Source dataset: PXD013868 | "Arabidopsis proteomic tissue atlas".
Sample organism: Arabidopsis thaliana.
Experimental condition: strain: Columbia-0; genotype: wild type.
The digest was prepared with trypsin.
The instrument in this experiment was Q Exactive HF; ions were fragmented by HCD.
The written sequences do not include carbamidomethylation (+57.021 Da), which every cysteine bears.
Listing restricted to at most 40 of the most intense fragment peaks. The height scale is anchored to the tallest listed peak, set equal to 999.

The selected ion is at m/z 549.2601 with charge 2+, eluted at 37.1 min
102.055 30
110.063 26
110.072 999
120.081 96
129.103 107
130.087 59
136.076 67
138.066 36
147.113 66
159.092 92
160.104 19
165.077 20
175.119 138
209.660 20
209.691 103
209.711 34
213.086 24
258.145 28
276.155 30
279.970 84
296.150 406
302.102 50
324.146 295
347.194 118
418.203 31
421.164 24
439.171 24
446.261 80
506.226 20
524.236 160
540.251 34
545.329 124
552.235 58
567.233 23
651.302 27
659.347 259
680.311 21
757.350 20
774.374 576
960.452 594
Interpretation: HWDQLNER (confident)
Formula: C47H68N16O15; Calculated mass: 1096.5050 Da; Share of listed intensity explained: 71%; Measured neutral mass: 1096.506 Da
Ions assigned:
- 175.119: y1+
- 418.203: y3+
- 659.347: y5+
- 774.374: y6+
- 960.452: y7+
- 324.146: b2+
- 439.171: b3+
- 567.233: b4+
- 680.311: b5+
- 757.350: y6-NH3+
- 421.164: b3-H2O+
- 296.150: a2+
- 540.251: precursor-H2O++
- 102.055: immonium E
- 110.072: immonium H
- 159.092: immonium W